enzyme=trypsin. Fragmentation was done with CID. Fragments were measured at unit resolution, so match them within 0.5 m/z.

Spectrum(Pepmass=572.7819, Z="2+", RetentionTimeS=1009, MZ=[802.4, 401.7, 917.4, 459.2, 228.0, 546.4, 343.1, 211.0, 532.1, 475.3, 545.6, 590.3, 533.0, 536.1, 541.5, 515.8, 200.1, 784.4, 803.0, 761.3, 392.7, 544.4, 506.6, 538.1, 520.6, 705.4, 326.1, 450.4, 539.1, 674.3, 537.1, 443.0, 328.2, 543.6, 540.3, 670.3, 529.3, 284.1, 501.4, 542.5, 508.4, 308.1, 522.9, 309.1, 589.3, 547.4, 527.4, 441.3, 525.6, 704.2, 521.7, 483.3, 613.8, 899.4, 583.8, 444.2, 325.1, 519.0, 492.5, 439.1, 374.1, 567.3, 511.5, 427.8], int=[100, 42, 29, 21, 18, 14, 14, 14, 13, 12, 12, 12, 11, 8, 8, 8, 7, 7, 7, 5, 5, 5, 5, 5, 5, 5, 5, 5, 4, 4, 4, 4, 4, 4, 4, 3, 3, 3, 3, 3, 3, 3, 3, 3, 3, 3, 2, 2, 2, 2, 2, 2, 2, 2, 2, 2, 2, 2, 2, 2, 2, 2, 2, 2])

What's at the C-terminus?
Lysine, written K.

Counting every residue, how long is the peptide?
The peptide is 10 residues long.

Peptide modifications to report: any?
The answer is no.

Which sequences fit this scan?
{"NLDPDDTARK": 0.99}

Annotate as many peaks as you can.
200.1 (a2), 211.0 (b2-NH3), 228.0 (b2), 325.1 (b3-H2O), 326.1 (b3-NH3), 343.1 (b3), 401.7 (y7²⁺), 459.2 (y8²⁺), 475.3 (y4), 538.1 (b5-NH3), 590.3 (y5), 670.3 (b6), 705.4 (y6), 784.4 (y7-H2O), 802.4 (y7), 899.4 (y8-H2O), 917.4 (y8)

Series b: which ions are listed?
b2, b3 and b6.

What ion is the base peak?
You are looking at y7 at m/z 802.4, which corresponds to the last 7 residues (PDDTARK), charge 1+.